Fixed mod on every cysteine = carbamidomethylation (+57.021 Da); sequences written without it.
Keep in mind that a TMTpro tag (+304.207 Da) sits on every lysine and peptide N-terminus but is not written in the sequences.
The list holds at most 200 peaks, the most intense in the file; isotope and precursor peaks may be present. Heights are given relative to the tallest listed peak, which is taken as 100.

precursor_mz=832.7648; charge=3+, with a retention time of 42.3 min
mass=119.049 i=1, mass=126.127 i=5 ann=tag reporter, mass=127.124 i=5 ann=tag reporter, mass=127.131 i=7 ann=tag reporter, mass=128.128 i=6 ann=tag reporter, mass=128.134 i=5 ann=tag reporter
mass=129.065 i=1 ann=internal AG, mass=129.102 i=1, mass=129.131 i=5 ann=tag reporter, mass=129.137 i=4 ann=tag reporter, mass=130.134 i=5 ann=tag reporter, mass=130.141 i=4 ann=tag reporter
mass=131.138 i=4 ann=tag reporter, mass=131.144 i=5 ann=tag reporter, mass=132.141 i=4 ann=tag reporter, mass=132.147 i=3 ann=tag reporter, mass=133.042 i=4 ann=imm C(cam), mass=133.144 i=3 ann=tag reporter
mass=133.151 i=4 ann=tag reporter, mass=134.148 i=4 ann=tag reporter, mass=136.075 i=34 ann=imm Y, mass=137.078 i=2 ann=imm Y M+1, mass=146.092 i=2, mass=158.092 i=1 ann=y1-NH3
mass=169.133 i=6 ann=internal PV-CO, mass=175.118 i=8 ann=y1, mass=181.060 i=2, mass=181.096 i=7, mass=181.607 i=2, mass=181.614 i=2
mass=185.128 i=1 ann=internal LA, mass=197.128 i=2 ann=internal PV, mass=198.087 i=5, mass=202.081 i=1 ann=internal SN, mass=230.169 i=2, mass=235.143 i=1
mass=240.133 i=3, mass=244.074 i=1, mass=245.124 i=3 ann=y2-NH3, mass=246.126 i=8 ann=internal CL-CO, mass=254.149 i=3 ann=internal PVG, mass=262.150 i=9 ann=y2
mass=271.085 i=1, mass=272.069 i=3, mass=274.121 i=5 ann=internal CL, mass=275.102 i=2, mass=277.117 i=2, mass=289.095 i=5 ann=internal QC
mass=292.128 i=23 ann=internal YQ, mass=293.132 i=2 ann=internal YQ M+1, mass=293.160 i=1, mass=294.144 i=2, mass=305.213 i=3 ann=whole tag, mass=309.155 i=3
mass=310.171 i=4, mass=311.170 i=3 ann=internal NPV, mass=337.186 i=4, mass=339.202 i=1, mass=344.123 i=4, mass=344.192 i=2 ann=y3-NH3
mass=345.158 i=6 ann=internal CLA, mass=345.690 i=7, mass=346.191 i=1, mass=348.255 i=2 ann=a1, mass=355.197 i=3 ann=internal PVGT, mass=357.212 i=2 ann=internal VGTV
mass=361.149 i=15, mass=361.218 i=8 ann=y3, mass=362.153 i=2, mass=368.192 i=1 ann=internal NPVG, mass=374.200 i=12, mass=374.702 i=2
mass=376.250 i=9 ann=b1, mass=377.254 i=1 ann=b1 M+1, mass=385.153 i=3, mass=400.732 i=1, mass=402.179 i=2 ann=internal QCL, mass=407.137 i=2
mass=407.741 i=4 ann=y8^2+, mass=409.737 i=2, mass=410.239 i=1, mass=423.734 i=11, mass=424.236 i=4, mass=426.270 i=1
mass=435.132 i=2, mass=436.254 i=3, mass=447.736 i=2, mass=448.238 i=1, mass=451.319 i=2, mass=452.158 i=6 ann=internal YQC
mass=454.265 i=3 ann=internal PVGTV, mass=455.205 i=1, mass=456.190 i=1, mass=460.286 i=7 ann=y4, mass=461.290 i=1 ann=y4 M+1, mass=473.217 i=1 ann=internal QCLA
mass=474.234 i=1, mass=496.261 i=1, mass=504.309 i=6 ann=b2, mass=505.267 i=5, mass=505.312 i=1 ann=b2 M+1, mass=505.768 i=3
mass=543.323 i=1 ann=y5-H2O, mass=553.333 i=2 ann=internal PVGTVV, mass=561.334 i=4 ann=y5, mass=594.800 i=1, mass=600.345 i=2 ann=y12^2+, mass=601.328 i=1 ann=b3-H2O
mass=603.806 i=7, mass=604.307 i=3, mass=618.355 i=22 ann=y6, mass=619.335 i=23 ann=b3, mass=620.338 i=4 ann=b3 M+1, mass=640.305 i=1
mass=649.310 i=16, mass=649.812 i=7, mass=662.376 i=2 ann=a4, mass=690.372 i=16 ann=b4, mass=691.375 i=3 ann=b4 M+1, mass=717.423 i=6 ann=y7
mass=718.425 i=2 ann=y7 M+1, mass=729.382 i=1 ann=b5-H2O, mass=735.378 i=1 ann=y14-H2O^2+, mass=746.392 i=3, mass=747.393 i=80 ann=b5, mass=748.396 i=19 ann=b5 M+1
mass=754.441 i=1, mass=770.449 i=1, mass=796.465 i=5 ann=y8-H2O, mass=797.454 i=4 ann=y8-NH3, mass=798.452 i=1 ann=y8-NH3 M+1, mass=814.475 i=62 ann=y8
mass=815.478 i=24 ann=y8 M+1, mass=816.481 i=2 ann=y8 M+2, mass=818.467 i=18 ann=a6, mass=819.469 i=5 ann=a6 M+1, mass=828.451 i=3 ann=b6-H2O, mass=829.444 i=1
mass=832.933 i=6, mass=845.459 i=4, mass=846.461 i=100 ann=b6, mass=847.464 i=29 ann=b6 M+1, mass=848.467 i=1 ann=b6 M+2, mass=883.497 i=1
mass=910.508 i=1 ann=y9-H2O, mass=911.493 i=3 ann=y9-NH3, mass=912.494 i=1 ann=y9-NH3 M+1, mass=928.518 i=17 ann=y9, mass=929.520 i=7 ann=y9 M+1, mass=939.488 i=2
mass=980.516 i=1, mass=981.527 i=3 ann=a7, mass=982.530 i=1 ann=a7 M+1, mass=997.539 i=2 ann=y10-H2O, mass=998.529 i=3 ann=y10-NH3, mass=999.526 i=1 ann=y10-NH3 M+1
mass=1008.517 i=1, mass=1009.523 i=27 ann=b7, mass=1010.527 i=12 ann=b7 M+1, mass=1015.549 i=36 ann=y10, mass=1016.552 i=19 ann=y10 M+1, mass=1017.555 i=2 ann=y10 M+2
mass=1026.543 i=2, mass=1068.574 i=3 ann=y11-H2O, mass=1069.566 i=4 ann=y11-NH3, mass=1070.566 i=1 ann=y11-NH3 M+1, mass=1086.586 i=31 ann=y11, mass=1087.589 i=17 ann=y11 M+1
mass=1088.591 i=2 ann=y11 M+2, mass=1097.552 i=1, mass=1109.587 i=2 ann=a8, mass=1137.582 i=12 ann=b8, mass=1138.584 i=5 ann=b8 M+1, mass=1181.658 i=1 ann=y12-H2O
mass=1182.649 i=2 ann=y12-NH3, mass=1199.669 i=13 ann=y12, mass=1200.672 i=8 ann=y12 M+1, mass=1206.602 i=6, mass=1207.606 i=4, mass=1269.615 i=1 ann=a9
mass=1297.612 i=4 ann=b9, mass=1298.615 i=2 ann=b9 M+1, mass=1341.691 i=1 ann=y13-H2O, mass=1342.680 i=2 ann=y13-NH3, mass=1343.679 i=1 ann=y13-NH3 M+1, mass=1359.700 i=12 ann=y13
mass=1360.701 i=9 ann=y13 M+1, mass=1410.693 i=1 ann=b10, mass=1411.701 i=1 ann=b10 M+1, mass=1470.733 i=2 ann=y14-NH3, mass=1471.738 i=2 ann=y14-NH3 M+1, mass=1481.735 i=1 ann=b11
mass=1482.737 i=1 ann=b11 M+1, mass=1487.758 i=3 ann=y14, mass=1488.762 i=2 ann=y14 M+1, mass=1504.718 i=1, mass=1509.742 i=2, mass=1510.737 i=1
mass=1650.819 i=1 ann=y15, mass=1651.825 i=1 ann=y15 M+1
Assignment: AQDAGVYQCLASNPVGTVVSR - 99%
Modifications: only the fixed ones
Chemical formula: C100[13C]7H175N29[15N]2O35S
Calculated mass: 2495.2763 Da
Share of listed intensity explained: 82%
Bonds covered: 20 of 20
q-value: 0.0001
Protein match: Contactin-2 (CNTN2, Q02246)
Protein's organism: Homo sapiens
Observed mass: 2495.273 Da
Order not shown by the fragments: none

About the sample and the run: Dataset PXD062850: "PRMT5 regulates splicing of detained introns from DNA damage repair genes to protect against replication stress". Derived from Homo sapiens. Sample details: material: Merkel cell carcinoma cells. The peptides come from proteins digested with trypsin. The instrument was Orbitrap Eclipse, and the fragmentation method was HCD.